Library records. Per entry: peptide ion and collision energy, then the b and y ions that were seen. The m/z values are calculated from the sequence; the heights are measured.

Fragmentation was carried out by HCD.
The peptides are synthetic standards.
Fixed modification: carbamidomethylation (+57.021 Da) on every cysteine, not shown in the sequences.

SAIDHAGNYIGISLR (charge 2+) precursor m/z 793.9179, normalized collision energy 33
1315.675 ... 21 = y12, 1212.601 ... 4 = b12, 1200.648 ... 24 = y11, 1099.517 ... 5 = b11, 1063.589 ... 91 = y10, 1042.495 ... 5 = b10, 992.552 ... 100 = y9, 935.531 ... 13 = y8, 929.411 ... 6 = b9, 821.488 ... 14 = y7
766.348 ... 6 = b8, 750.402 ... 3 = y14 2+, 714.883 ... 6 = y13 2+, 706.862 ... 2 = b14 2+, 658.425 ... 14 = y6, 658.341 ... 11 = y12 2+, 652.305 ... 4 = b7, 650.320 ... 3 = b13 2+, 600.828 ... 34 = y11 2+, 595.283 ... 20 = b6
550.262 ... 2 = b11 2+, 545.341 ... 23 = y5, 524.246 ... 25 = b5, 488.319 ... 4 = y4, 387.187 ... 4 = b4, 375.235 ... 17 = y3, 288.203 ... 3 = y2, 272.160 ... 3 = b3, 175.119 ... 25 = y1, 159.076 ... 10 = b2

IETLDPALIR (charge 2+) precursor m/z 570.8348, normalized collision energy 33
1027.578 ... 12 = y9, 898.536 ... 36 = y8, 797.488 ... 11 = y7, 684.404 ... 18 = y6, 569.377 ... 100 = y5, 514.293 ... 1 = y9 2+, 472.324 ... 2 = y4, 401.287 ... 2 = y3, 344.182 ... 8 = b3, 342.706 ... 1 = y6 2+
288.203 ... 2 = y2, 285.192 ... 4 = y5 2+, 243.134 ... 33 = b2, 175.119 ... 11 = y1

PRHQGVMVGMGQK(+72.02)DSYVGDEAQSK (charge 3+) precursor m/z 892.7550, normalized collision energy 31
1771.780 ... 4 = y16, 1583.718 ... 5 = y14, 1526.697 ... 2 = y13, 1398.638 ... 25 = y12, 1212.052 ... 6 = y22 2+, 1198.522 ... 39 = y11, 1150.561 ... 1 = b11, 1143.522 ... 2 = y21 2+, 1093.539 ... 8 = b10, 1083.495 ... 41 = y10
1079.493 ... 9 = y20 2+, 922.433 ... 5 = b16 2+, 886.394 ... 1 = y16 2+, 833.400 ... 71 = y8, 797.385 ... 1 = b14 2+, 792.363 ... 6 = y14 2+, 763.852 ... 2 = y13 2+, 734.332 ... 100 = y7, 699.823 ... 8 = y12 2+, 677.310 ... 29 = y6
575.784 ... 1 = b11 2+, 562.283 ... 35 = y5, 547.273 ... 1 = b10 2+, 542.251 ... 1 = y10 2+, 498.735 ... 2 = y9 2+, 433.241 ... 25 = y4, 417.204 ... 2 = y8 2+, 391.220 ... 2 = b3, 367.669 ... 1 = y7 2+, 362.203 ... 21 = y3
339.159 ... 3 = y6 2+, 254.161 ... 1 = b2, 234.145 ... 29 = y2, 147.113 ... 30 = y1

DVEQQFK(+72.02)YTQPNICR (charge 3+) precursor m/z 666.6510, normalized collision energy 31
1398.683 ... 1 = y10, 1339.616 ... 2 = b10, 1211.558 ... 1 = b9, 1110.510 ... 7 = b8, 947.447 ... 25 = b7, 912.417 ... 1 = b14 2+, 763.875 ... 1 = y11 2+, 747.331 ... 41 = b6, 699.845 ... 1 = y10 2+, 670.312 ... 2 = b10 2+
659.329 ... 4 = y5, 606.283 ... 1 = b9 2+, 600.262 ... 43 = b5, 526.253 ... 2 = y8 2+, 474.227 ... 13 = b7 2+, 472.204 ... 26 = b4, 448.234 ... 1 = y3, 344.145 ... 34 = b3, 281.642 ... 1 = y4 2+, 224.620 ... 1 = y3 2+
215.103 ... 100 = b2, 175.119 ... 41 = y1